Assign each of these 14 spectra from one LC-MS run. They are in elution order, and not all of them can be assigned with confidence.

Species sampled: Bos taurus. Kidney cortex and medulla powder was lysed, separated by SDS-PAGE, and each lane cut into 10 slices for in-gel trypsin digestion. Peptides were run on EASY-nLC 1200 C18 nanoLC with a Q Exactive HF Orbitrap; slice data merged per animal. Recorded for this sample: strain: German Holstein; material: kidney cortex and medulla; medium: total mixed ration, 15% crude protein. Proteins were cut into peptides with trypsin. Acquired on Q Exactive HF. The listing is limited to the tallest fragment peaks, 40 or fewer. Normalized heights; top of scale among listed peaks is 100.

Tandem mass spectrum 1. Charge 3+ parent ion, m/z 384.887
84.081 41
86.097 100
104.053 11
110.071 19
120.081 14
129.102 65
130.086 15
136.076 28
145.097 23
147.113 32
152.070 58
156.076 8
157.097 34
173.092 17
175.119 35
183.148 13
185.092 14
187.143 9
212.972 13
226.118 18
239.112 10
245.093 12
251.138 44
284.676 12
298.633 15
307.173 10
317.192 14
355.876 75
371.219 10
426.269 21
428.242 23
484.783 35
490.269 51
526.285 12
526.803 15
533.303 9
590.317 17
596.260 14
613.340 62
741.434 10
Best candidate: SPLNKPNNIR
ID confidence: secure
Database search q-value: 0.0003 | Precursor neutral mass: 1151.639 Da
Peaks accounted for: K-NH3 immonium 84.081 | L/I immonium 86.097 | a2 157.097 | y1 175.119 | b2 185.092 | y5++ 307.173 | y9+++ 355.876 | y6++ 371.219 | y7++ 428.242 | y8++ 484.783 | y5 613.340 | y6 741.434

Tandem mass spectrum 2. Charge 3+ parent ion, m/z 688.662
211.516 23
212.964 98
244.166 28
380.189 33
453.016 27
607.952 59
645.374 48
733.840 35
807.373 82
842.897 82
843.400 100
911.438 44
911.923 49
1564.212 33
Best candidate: LEHAFC(+71.04)TETRPYNQGAR
ID confidence: probable
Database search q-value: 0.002 | Source protein: Methylthioribose-1-phosphate isomerase (MRI1, Q2NL31) | Precursor neutral mass: 2062.964 Da
Peaks accounted for: b3 380.189 | y15+++ 607.952 | y12++ 733.840 | y13++ 807.373 | y14++ 842.897 | y14++ isotope 843.400 | y15++ 911.438

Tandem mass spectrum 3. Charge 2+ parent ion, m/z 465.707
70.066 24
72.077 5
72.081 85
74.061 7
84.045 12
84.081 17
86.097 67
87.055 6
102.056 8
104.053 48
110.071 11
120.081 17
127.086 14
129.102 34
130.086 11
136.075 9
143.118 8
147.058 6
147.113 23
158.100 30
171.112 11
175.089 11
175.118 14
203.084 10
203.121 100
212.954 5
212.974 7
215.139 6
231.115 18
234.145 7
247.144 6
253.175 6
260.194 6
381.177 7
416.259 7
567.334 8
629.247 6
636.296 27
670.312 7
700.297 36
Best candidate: MVGFDM(+15.99)SK
ID confidence: secure
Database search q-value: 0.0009 | Source protein: Sterol carrier protein 2 (SCP2, P07857) | Precursor neutral mass: 929.399 Da
Peaks accounted for: V immonium 72.081 | K-NH3 immonium 84.081 | M immonium 104.053 | F immonium 120.081 | y1-H2O 129.102 | y1-NH3 130.086 | y1 147.113 | a2 203.121 | b2 231.115 | y2 234.145 | y3 381.177 | y6-CH4SO 636.296 | y6 700.297

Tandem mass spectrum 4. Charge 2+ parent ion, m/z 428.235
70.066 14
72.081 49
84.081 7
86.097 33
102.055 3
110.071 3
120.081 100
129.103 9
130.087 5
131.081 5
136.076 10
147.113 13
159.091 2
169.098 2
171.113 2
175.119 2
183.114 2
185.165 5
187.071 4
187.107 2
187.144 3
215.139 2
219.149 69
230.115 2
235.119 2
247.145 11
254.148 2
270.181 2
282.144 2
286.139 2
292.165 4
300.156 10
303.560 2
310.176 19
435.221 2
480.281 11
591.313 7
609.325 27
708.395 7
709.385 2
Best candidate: FVEGLYK
ID confidence: secure
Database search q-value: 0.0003 | Source protein: Transthyretin (TTR, O46375) | Precursor neutral mass: 854.455 Da
Peaks accounted for: V immonium 72.081 | K-NH3 immonium 84.081 | L/I immonium 86.097 | E immonium 102.055 | F immonium 120.081 | y1-H2O 129.103 | y1-NH3 130.087 | Y immonium 136.076 | y1 147.113 | internal-GL 171.113 | internal-EG 187.071 | a2 219.149 | b2 247.145 | internal-EGL-H2O 282.144 | internal-VEG 286.139 | y2-H2O 292.165 | internal-EGL 300.156 | y2 310.176 | y4 480.281 | y5-H2O 591.313 | y5 609.325 | y6 708.395

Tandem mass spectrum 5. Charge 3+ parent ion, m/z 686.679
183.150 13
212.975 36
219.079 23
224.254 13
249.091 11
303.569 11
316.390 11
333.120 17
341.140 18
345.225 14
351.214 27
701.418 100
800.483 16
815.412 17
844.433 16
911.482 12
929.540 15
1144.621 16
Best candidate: AM(+15.99)NPQDLQNTEVPIATTAK
ID confidence: probable
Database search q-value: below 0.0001 | Source protein: RAB3 GTPase activating non-catalytic protein subunit 2 (RAB3GAP2, A0AAA9T768) | Precursor neutral mass: 2057.015 Da
Peaks accounted for: b2 219.079 | b3 333.120 | y7++ 351.214 | y7 701.418 | y8 800.483 | y17-H2O++ 911.482 | y9 929.540 | y11 1144.621

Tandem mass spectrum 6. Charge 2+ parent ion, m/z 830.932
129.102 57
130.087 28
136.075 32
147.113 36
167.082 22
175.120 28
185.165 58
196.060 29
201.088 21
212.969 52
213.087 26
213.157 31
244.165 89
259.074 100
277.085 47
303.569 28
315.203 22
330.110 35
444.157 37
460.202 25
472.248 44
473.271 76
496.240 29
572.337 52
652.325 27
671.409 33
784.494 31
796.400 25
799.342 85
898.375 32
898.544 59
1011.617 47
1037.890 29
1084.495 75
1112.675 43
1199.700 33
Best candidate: EM(+15.99)ANSTLNLVVTGAPK
ID confidence: secure
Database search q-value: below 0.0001 | Source protein: Polyribonucleotide nucleotidyltransferase 1, mitochondrial (PNPT1, A0AAA9T7E7) | Precursor neutral mass: 1659.849 Da
Peaks accounted for: y1-H2O 129.102 | y1-NH3 130.087 | y1 147.113 | b2-CH4SO 213.087 | y2 244.165 | b2-H2O 259.074 | b2 277.085 | y3 315.203 | b3-H2O 330.110 | b4-H2O 444.157 | y5 473.271 | y6 572.337 | y7 671.409 | y8 784.494 | y9 898.544 | y10 1011.617 | y11 1112.675 | y12 1199.700

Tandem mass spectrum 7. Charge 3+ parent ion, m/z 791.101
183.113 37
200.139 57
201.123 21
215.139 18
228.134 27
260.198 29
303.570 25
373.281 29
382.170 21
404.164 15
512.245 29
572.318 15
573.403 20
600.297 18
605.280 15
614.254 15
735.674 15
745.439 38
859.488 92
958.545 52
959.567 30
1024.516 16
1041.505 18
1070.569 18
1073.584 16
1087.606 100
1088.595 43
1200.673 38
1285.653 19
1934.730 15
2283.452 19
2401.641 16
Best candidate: QVGNMTKPTTIIEVNGDTVIIK
ID confidence: probable
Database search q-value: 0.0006 | Precursor neutral mass: 2370.281 Da
Peaks accounted for: internal-TV-H2O 183.113 | a2 200.139 | internal-TV 201.123 | internal-TI 215.139 | b2 228.134 | y2 260.198 | y3 373.281 | b4-NH3 382.170 | y5 573.403 | b6-NH3 614.254 | y7 745.439 | y8 859.488 | y9 958.545 | b10-NH3 1041.505 | y10-NH3 1070.569 | y10 1087.606 | y11 1200.673

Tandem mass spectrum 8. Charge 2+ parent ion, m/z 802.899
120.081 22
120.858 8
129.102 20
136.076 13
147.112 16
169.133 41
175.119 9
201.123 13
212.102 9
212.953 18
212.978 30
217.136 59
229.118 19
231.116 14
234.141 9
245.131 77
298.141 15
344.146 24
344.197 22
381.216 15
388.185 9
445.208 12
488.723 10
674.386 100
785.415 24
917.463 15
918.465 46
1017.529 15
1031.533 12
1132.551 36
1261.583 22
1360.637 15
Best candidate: IMVEDVDEPPVFSK
ID confidence: secure
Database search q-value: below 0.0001 | Source protein: Cadherin-6 (CDH6, Q3SWX5) | Precursor neutral mass: 1603.783 Da
Peaks accounted for: F immonium 120.081 | y1-H2O 129.102 | y1 147.112 | internal-VE-CO 201.123 | a2 217.136 | internal-VE 229.118 | internal-MV 231.116 | y2 234.141 | b2 245.131 | internal-VED 344.146 | b3 344.197 | y3 381.216 | y6 674.386 | y7-H2O 785.415 | y8 918.465 | y9 1017.529 | y10 1132.551 | y11 1261.583 | y12 1360.637

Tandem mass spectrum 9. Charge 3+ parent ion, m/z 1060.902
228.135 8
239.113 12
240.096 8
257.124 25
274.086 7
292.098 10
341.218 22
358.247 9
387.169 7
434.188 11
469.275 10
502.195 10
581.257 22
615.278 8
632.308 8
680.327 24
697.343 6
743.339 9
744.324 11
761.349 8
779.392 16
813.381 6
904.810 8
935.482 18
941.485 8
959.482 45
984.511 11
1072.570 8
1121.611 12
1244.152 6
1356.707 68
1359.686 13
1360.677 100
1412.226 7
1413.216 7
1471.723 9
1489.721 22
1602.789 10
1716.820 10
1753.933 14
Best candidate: LVQQPQNMSTFINRPALGILPPENFVEK
ID confidence: uncertain
Precursor neutral mass: 3179.684 Da
Peaks accounted for: b3 341.218 | b4 469.275 | y8 959.482 | y9 1072.570 | y20++ 1121.611 | y22++ 1244.152 | y24++ 1356.707 | y25-NH3++ 1412.226

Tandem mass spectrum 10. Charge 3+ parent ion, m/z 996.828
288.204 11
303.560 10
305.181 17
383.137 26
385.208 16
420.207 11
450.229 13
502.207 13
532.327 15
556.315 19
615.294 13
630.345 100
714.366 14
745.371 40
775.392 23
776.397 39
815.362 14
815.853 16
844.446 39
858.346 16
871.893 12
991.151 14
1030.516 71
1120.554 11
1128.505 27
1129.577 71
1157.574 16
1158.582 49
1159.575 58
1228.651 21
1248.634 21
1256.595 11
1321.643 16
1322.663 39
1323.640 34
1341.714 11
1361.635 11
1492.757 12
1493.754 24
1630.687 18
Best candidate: QPC(+71.04)PSQYSAIKEEDLVVWVDPLDGTK
ID confidence: probable
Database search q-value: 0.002 | Source protein: 3'(2'),5'-bisphosphate nucleotidase 1 (BPNT1, Q3ZCK3) | Precursor neutral mass: 2987.462 Da
Peaks accounted for: y3 305.181 | b3-NH3 383.137 | y4 420.207 | y6 630.345 | y7 745.371 | b14-H2O++ 815.362 | b14-NH3++ 815.853 | y8 844.446 | b7-NH3 858.346 | parent-NH3+++ 991.151 | y9 1030.516 | b10-H2O 1128.505 | y10 1129.577 | y11 1228.651 | b11-H2O 1256.595 | b14-NH3 1630.687

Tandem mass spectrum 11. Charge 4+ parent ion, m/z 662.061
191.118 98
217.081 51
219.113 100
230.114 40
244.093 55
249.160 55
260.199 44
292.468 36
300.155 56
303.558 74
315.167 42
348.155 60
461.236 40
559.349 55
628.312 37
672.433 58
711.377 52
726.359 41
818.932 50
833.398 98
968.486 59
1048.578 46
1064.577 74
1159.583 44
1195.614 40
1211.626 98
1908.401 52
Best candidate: AFELYDQDGNGYIDENELDALLK
ID confidence: probable
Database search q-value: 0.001 | Source protein: Calbindin (CALB1, P04467) | Precursor neutral mass: 2644.215 Da
Peaks accounted for: a2 191.118 | b2 219.113 | y2 260.199 | internal-LDA 300.155 | b3 348.155 | b4 461.236 | y5 559.349 | y6 672.433 | y10 1159.583

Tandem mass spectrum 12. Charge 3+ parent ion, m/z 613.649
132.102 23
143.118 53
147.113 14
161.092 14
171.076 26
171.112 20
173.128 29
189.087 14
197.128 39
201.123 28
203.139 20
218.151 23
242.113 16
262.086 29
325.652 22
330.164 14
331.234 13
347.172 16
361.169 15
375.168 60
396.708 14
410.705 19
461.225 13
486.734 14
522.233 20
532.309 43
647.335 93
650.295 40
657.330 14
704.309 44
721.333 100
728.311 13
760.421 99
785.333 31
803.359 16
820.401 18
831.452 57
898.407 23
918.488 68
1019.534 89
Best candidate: M(+15.99)NLFQAVTSALDNSLAK
ID confidence: secure
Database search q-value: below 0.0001 | Source protein: 2-oxoisovalerate dehydrogenase subunit beta, mitochondrial (BCKDHB, P21839) | Precursor neutral mass: 1837.925 Da
Peaks accounted for: internal-AV-CO 143.118 | y1 147.113 | internal-TS-CO 161.092 | internal-TS-H2O 171.076 | internal-AV 171.112 | internal-TS 189.087 | y2-NH3 201.123 | y2 218.151 | b2 262.086 | y3 331.234 | a3 347.172 | b3 375.168 | b4 522.233 | y5 532.309 | y6 647.335 | b5 650.295 | b6-NH3 704.309 | b6 721.333 | y7 760.421 | b7 820.401 | y8 831.452 | y9 918.488 | y10 1019.534

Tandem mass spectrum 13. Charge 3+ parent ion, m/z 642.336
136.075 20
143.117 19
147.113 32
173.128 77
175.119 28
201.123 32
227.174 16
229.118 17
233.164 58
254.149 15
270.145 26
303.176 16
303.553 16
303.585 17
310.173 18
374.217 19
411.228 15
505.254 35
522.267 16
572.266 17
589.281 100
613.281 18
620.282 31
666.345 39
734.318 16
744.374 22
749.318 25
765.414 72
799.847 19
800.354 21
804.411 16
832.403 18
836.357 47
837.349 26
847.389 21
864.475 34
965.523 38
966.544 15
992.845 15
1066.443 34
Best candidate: M(+15.99)TDLLAEGITVVENIYK
ID confidence: probable
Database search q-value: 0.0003 | Source protein: Syntaxin-binding protein 3 (STXBP3, A3KMZ0) | Precursor neutral mass: 1923.986 Da
Peaks accounted for: Y immonium 136.075 | y1 147.113 | y2 310.173 | b5-H2O 572.266 | y5 666.345 | y6 765.414 | b8 847.389 | y7 864.475 | y8 965.523

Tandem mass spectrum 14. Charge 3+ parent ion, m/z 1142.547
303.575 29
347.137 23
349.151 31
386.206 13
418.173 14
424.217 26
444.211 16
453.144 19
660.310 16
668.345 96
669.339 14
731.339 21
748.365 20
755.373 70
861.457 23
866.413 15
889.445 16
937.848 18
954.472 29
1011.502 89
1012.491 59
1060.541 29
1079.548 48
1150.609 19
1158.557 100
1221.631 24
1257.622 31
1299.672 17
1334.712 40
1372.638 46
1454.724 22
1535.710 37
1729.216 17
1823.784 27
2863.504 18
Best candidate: ANYLSQALQAGTVWVNC(+71.04)YDVFGAQSPFGGYK
ID confidence: probable
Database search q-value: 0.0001 | Source protein: Aldehyde dehydrogenase, mitochondrial (ALDH2, P20000) | Precursor neutral mass: 3424.619 Da
Peaks accounted for: b3 349.151 | y4 424.217 | internal-C(+71.04)YD 453.144 | b6-NH3 660.310 | y6 668.345 | b7-NH3 731.339 | b7 748.365 | y7 755.373 | b8 861.457 | y8-NH3 866.413 | y9 954.472 | y10 1011.502 | b10 1060.541 | y11 1158.557 | y12 1257.622 | b13-H2O 1299.672 | y13 1372.638 | y14 1535.710 | y16 1823.784